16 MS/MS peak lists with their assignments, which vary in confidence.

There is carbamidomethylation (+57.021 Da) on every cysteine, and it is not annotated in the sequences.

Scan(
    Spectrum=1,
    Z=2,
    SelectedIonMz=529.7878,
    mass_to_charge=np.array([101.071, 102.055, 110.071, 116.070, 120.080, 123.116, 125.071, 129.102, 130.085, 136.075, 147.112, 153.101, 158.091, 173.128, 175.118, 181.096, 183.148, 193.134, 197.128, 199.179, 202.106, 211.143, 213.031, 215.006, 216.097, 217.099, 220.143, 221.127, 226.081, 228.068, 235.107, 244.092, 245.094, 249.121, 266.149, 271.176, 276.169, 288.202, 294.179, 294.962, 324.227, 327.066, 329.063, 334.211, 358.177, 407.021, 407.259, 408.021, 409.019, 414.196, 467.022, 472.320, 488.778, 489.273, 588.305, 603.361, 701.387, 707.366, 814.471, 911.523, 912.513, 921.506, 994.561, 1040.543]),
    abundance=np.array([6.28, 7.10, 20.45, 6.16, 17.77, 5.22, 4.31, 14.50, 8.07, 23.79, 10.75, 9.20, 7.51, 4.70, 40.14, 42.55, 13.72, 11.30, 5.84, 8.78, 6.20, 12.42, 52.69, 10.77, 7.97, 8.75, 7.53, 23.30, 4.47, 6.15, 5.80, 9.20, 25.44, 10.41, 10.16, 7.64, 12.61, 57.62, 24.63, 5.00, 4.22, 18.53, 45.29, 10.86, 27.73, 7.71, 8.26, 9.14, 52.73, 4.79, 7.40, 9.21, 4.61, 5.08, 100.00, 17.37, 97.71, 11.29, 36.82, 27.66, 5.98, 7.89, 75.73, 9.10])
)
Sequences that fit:
1) M(ox)PLLGNEIR	0.99
Annotated peaks: y5 = 588.305, y6 = 701.387, y2 = 288.202, b2-64 = 181.096, y1 = 175.118, y7 = 814.471, b3 = 358.177, y8 = 911.523, b2 = 245.094, b3-64 = 294.179, b7-64 = 707.366, y4^2+ = 266.149, a2 = 217.099, y2-17 = 271.176, y1-17 = 158.091, Imm-E = 102.055, int LGNE = 414.196, int PLL = 324.227

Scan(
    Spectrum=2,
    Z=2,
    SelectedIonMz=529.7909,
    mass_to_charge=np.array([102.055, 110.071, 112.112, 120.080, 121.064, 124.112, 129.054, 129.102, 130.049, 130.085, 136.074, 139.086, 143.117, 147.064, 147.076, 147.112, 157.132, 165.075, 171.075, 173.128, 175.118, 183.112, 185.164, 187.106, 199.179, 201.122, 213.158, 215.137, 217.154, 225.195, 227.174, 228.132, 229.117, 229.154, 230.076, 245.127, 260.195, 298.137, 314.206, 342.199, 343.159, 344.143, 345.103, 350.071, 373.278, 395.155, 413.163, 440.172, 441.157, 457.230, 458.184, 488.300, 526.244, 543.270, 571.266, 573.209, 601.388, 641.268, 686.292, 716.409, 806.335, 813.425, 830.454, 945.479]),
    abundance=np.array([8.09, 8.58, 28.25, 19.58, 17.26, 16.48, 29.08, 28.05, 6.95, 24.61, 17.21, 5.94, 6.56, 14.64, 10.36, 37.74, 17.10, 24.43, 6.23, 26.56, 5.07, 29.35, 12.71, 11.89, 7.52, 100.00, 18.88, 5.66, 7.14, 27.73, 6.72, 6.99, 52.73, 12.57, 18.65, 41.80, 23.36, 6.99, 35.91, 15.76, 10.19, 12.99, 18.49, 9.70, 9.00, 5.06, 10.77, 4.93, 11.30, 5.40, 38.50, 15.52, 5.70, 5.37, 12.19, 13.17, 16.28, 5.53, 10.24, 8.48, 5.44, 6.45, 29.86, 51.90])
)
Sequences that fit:
1) IDNDIDLIK	0.99
Annotated peaks: a2 = 201.122, b2 = 229.117, y8 = 945.479, b4 = 458.184, y1 = 147.112, y7 = 830.454, y1-18 = 129.102, y1-17 = 130.085, y2 = 260.195, int DN = 230.076, int DND = 345.103, y5 = 601.388, int IDL = 342.199, y4 = 488.300, int DID = 344.143, b5 = 571.266, b4-17 = 441.157, b6 = 686.292, b3 = 343.159, y3 = 373.278, y6 = 716.409, int LI-28 = 199.179, int LI = 227.174, y7-17 = 813.425, a5 = 543.270, b4-18 = 440.172

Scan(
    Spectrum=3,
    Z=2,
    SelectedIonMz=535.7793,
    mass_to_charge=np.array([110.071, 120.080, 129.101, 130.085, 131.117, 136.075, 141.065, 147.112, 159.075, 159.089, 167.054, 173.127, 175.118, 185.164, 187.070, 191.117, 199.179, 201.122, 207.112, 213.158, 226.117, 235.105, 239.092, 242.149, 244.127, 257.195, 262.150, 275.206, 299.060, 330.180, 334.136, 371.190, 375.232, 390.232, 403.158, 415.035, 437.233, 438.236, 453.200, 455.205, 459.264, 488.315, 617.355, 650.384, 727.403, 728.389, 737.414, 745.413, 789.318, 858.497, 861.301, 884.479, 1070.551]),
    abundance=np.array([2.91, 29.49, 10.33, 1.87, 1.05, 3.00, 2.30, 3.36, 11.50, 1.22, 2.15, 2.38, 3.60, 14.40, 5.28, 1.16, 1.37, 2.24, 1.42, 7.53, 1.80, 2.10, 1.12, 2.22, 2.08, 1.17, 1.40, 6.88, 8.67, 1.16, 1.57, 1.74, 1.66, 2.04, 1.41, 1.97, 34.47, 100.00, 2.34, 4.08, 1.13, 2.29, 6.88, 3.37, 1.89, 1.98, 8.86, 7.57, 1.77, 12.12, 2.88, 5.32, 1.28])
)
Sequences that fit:
1) DAFSLFDKK	0.99
Annotated peaks: Imm-F = 120.080, a2 = 159.075, y1-18 = 129.101, y6 = 737.414, y2 = 275.206, y7 = 884.479, b2 = 187.070, y5 = 650.384, y1 = 147.112, y3 = 390.232, y1-17 = 130.085, b3 = 334.136, b4-18 = 403.158, y2-18 = 257.195

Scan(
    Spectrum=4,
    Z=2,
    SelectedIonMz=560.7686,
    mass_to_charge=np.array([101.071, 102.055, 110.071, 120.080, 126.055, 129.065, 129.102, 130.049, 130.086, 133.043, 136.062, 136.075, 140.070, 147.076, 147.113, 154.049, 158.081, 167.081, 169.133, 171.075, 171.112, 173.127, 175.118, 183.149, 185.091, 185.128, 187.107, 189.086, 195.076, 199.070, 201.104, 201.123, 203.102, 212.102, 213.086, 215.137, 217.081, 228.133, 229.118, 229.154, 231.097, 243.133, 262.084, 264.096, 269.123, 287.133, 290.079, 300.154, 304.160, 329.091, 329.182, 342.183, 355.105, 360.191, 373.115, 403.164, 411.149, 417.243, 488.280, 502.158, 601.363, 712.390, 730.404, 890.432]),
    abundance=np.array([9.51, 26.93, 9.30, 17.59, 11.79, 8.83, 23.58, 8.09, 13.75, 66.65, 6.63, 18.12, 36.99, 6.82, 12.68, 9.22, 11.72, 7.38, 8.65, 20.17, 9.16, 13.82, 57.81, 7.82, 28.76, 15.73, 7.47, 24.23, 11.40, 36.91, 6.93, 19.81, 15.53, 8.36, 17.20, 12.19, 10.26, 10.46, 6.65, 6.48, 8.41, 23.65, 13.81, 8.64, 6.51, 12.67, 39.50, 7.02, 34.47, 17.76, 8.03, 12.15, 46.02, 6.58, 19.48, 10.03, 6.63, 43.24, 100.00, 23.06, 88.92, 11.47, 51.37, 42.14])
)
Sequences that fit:
1) ETCELAIER	0.99
Annotated peaks: y4 = 488.280, y5 = 601.363, Imm-C(cam) = 133.043, y1 = 175.118, y6 = 730.404, y3 = 417.243, y7 = 890.432, int CE = 290.079, y2 = 304.160, a1 = 102.055, int EL = 243.133, b4-18 = 502.158, b3-18 = 373.115, b2-18 = 213.086, int LA = 185.128, a2 = 203.102, int TC = 262.084, y2-17 = 287.133, int EL-28 = 215.137, y6-18 = 712.390, int CEL = 403.164, b2 = 231.097

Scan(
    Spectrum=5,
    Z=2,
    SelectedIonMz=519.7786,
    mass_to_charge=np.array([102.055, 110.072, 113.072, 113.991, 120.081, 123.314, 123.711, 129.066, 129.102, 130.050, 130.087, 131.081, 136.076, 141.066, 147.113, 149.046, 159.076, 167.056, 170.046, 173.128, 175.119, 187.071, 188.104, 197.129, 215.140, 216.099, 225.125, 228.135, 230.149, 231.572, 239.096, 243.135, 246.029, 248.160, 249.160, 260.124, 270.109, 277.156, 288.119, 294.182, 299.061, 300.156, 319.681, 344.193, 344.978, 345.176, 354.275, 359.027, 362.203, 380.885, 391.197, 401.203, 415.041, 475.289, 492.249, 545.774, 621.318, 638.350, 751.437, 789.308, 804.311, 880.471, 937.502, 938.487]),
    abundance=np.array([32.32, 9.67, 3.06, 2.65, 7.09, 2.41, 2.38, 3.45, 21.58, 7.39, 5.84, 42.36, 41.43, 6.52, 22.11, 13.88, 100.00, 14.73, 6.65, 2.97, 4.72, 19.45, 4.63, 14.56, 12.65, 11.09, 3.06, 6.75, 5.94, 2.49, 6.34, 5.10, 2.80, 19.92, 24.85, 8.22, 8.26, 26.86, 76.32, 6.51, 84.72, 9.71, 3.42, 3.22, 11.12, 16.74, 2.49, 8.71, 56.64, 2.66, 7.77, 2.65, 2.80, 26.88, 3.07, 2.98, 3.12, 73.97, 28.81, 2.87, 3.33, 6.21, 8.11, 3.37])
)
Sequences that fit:
1) TGELYLNTK	0.99
Annotated peaks: b2 = 159.076, b3 = 288.119, y5 = 638.350, y3 = 362.203, a2 = 131.081, Imm-Y = 136.076, Imm-E = 102.055, y6 = 751.437, y4 = 475.289, int LY = 277.156, int LY-28 = 249.160, y1 = 147.113, y1-18 = 129.102, y2 = 248.160, int GE = 187.071, y3-17 = 345.176, int EL-28 = 215.140, int NT = 216.099, int GEL = 300.156, b3-18 = 270.109, a3 = 260.124, y8 = 937.502, int YLN = 391.197, int LN = 228.135, b2-18 = 141.066, y7 = 880.471, y2-18 = 230.149, y1-17 = 130.087, int EL = 243.135, int NT-28 = 188.104, y5^2+ = 319.681, y3-18 = 344.193, y5-17 = 621.318, int YLNT = 492.249, int EL-18 = 225.125, b4 = 401.203

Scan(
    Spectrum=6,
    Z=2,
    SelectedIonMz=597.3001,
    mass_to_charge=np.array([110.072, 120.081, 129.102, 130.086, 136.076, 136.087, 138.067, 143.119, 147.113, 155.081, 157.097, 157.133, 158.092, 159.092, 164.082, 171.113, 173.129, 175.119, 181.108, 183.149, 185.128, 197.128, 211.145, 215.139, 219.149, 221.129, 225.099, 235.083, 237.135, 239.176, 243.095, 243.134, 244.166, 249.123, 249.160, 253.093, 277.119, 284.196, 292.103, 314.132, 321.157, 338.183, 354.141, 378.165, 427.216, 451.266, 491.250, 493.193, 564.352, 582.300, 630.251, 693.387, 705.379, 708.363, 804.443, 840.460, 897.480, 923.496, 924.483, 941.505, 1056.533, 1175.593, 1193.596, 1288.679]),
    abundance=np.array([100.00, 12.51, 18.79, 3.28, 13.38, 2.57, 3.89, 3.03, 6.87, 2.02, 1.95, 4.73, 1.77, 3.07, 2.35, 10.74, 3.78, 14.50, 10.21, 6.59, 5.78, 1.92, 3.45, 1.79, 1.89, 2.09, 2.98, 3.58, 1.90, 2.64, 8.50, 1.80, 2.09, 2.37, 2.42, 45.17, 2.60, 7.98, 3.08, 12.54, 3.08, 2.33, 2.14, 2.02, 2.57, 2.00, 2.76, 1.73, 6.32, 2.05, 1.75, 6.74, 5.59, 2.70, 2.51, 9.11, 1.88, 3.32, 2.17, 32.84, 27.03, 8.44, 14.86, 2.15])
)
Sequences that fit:
1) HDTFELLYR	0.99
Annotated peaks: Imm-H = 110.072, b2 = 253.093, y7 = 941.505, y8 = 1056.533, p = 1193.596, y1 = 175.119, Imm-Y = 136.076, Imm-F = 120.081, y6 = 840.460, y5 = 693.387, y4 = 564.352, b2-18 = 235.083, y7-18 = 923.496, y2-17 = 321.157, a2 = 225.099, int TFEL = 491.250, int FE = 277.119, int TF = 249.123, y2 = 338.183, y7-17 = 924.483, b3 = 354.141, int TF-28 = 221.129, int TFE = 378.165, y3 = 451.266, int EL = 243.134, int EL-28 = 215.139, y1-17 = 158.092, b5 = 630.251, int DTFE = 493.193

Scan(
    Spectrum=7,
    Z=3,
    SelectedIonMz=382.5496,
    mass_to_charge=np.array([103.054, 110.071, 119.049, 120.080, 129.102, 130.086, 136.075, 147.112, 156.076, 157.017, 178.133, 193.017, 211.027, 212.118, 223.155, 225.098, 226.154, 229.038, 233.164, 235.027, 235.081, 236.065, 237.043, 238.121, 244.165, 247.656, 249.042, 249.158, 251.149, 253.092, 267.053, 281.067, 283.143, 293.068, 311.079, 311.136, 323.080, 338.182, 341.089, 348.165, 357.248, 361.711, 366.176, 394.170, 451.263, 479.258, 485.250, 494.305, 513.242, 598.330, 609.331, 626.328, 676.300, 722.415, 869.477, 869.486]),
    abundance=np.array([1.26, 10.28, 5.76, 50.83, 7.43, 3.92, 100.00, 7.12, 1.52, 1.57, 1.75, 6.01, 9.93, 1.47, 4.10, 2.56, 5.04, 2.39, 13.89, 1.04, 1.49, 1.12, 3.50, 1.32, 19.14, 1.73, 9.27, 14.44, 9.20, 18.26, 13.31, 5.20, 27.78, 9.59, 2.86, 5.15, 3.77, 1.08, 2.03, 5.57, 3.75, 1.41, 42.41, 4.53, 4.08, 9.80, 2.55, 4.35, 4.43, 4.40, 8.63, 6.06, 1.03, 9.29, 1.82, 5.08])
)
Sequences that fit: not identified

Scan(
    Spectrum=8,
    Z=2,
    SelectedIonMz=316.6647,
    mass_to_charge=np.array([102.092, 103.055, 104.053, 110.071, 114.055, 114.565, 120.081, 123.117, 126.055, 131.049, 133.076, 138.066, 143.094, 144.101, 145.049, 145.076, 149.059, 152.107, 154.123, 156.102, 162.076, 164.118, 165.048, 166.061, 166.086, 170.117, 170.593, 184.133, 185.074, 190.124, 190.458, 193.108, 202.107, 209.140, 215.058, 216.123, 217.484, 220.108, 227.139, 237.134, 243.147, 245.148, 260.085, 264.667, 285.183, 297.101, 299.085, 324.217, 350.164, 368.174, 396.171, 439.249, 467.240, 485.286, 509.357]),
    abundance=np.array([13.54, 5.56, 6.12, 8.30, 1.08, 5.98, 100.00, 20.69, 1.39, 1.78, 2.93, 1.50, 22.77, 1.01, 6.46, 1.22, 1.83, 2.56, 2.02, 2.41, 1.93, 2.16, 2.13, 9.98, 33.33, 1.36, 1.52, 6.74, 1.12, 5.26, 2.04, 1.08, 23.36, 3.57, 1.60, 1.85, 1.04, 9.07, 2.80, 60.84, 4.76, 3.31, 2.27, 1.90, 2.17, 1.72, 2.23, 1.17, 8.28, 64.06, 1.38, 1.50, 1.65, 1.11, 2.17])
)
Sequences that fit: unidentified

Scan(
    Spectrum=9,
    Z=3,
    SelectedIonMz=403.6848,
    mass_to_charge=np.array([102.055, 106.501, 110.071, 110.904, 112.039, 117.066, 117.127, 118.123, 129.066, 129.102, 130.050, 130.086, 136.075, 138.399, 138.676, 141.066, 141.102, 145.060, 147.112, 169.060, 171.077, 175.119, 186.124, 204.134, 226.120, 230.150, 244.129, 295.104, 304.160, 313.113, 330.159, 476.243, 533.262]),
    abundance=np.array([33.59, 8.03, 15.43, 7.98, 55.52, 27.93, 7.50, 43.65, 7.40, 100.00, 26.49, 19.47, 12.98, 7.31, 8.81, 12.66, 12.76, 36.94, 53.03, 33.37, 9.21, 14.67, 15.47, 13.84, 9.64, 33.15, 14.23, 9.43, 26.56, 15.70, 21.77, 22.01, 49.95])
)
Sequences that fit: no peptide assigned

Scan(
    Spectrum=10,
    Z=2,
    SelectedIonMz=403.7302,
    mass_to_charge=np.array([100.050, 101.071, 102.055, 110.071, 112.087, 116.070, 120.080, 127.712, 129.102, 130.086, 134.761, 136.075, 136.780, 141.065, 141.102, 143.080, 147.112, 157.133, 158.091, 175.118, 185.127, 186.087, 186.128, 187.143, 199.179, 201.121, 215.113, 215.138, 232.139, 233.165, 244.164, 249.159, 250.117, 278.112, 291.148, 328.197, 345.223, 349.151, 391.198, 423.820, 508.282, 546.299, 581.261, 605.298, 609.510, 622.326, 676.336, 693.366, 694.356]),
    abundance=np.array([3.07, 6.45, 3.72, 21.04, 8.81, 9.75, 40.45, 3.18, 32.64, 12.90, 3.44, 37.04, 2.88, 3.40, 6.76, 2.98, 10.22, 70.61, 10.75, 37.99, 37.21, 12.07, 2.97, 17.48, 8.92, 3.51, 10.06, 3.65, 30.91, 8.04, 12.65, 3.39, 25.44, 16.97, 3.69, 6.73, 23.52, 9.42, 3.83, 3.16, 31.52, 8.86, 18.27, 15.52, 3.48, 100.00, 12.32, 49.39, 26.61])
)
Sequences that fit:
1) LANYIGR	0.98
Annotated peaks: y5 = 622.326, a2 = 157.133, y6 = 693.366, y1 = 175.118, b2 = 185.127, Imm-Y = 136.075, y4 = 508.282, y2 = 232.139, int NY-28 = 250.117, y3 = 345.223, int NY = 278.112, y5-17 = 605.298, y6-17 = 676.336, int AN = 186.087, y1-17 = 158.091, y2-17 = 215.113, int ANY = 349.151, Imm-R-17 = 112.087, y3-17 = 328.197, int NYI = 391.198

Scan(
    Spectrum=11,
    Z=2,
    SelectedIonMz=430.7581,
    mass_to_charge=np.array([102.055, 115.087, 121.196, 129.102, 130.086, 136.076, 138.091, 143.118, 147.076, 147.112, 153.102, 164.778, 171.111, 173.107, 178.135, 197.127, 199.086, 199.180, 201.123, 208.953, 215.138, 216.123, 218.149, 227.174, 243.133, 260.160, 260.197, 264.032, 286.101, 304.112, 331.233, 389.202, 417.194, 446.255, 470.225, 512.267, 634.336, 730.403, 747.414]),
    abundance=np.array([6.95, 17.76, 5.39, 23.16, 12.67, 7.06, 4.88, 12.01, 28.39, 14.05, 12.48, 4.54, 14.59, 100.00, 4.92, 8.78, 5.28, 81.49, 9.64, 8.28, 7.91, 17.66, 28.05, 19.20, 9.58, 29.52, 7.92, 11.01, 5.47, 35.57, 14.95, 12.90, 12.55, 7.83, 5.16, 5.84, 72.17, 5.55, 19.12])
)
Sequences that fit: not identified

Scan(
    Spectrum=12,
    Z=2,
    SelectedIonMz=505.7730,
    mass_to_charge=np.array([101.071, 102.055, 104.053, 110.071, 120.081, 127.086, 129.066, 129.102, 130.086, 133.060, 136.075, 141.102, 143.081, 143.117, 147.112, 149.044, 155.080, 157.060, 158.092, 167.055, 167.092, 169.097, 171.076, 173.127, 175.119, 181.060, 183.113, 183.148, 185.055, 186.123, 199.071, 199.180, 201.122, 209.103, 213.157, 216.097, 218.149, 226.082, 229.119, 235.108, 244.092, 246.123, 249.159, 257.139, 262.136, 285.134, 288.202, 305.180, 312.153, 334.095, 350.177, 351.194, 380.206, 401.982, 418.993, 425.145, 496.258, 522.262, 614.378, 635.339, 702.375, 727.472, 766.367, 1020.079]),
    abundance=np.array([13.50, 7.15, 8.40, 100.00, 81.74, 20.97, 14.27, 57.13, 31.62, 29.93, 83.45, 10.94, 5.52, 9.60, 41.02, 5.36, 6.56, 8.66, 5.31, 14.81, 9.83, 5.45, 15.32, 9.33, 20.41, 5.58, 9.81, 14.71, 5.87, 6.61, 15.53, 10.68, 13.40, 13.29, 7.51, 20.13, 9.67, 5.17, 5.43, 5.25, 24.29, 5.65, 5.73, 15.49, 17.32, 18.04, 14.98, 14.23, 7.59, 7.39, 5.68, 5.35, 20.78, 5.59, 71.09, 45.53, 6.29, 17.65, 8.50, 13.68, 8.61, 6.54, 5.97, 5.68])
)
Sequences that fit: unassigned

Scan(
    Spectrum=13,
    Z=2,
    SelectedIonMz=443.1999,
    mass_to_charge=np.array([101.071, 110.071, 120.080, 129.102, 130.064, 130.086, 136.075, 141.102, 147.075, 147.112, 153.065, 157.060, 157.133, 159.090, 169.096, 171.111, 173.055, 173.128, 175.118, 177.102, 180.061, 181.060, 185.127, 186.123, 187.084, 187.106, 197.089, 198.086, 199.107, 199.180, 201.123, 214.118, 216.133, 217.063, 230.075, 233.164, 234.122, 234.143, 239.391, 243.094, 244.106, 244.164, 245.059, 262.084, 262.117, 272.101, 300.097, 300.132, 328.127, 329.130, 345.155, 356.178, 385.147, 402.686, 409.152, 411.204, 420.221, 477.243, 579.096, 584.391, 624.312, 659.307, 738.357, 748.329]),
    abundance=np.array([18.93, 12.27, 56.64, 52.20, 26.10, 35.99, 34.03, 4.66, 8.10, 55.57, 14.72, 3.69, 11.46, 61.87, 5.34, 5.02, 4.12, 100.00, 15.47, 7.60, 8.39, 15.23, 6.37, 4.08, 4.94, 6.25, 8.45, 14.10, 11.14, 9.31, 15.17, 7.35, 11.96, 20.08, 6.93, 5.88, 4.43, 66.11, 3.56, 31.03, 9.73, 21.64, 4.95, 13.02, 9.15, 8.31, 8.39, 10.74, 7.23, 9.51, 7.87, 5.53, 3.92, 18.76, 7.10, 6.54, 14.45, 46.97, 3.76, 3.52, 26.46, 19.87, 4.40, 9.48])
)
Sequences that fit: unassigned

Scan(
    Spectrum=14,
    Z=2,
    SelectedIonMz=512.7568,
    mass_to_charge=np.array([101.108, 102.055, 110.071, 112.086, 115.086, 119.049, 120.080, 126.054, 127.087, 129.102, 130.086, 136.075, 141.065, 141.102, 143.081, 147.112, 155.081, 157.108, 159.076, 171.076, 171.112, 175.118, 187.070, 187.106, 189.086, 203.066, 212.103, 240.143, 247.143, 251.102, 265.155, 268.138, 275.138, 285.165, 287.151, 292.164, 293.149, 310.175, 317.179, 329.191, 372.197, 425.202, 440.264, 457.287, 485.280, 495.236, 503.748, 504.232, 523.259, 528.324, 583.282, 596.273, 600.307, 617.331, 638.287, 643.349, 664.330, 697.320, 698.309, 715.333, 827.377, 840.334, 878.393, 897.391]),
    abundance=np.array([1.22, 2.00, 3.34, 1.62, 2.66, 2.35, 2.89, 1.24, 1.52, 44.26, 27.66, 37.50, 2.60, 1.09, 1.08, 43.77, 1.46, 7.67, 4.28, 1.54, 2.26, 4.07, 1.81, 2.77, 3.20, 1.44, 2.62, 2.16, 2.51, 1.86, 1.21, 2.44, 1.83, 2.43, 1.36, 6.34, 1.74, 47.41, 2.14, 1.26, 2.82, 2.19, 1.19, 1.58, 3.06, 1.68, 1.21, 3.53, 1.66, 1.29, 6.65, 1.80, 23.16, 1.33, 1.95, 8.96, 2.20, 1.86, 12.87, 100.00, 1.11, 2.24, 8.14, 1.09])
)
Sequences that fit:
1) TLRNDDYK	0.75
Annotated peaks: b6 = 715.333, y2 = 310.175, y1-18 = 129.102, y1 = 147.112, Imm-Y = 136.075, y1-17 = 130.086, b5 = 600.307, b6-17 = 698.309, b7 = 878.393, b5-17 = 583.282, y2-18 = 292.164, b4 = 485.280, y3 = 425.202, b6-18 = 697.320, y2-17 = 293.149, Imm-R-17 = 112.086, a4 = 457.287, Imm-K = 101.108, p-18^2+ = 503.748

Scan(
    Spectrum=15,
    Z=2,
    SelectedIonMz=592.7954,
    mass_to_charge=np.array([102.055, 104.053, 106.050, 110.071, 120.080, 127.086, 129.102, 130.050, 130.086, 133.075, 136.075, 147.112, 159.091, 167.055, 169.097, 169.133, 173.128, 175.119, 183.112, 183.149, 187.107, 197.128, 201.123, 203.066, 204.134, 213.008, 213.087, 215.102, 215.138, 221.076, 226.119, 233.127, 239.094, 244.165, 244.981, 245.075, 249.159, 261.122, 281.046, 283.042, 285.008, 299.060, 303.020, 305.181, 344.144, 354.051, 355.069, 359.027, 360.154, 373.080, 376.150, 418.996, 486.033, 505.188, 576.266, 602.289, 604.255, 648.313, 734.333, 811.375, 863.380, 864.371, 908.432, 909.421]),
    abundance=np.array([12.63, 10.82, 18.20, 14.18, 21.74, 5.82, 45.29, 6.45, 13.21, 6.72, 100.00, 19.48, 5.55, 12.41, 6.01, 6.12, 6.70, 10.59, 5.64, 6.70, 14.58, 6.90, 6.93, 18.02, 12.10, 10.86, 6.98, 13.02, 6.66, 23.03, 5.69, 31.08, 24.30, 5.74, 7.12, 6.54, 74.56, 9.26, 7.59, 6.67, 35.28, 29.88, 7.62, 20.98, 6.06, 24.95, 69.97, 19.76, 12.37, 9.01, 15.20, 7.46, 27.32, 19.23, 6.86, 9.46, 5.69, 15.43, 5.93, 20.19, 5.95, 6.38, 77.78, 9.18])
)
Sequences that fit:
1) YIPYDEVTGK	0.95
Annotated peaks: Imm-Y = 136.075, y8 = 908.432, a2 = 249.159, y1-18 = 129.102, y3 = 305.181, y7 = 811.375, y1 = 147.112, int PYDE = 505.188, y6 = 648.313, int PYD = 376.150, y2-17 = 187.107, y1-17 = 130.086, Imm-E = 102.055, y2 = 204.134, int DEV = 344.144, int PYDEV = 604.255

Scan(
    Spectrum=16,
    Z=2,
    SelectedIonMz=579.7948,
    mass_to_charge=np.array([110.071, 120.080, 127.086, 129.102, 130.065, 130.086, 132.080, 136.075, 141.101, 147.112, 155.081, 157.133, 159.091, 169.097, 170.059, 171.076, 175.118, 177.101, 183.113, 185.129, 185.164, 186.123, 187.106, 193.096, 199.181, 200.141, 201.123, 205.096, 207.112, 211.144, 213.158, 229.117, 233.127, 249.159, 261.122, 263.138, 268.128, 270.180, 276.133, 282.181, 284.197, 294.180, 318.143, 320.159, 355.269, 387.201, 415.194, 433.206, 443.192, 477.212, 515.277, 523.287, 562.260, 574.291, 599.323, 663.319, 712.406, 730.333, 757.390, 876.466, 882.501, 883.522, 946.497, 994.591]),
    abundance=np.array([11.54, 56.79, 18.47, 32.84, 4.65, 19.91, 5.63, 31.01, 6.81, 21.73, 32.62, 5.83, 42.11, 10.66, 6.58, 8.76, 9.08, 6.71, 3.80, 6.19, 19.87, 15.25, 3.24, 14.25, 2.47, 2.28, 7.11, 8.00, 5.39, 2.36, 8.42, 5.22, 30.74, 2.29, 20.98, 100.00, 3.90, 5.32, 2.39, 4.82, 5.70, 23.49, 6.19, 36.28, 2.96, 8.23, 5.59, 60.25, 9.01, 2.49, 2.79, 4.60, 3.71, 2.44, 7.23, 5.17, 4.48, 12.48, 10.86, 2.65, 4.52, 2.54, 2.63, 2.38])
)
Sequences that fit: no confident match

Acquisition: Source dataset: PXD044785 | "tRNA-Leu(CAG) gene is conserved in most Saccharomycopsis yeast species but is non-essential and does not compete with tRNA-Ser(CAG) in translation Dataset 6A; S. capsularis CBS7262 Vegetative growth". The sample analysed here came from Saccharomycopsis capsularis. Cleaved with trypsin. The measurements were made on Q Exactive. Peaks come from MaxQuant's processed lists, in which most multiply charged fragments are given as 1+.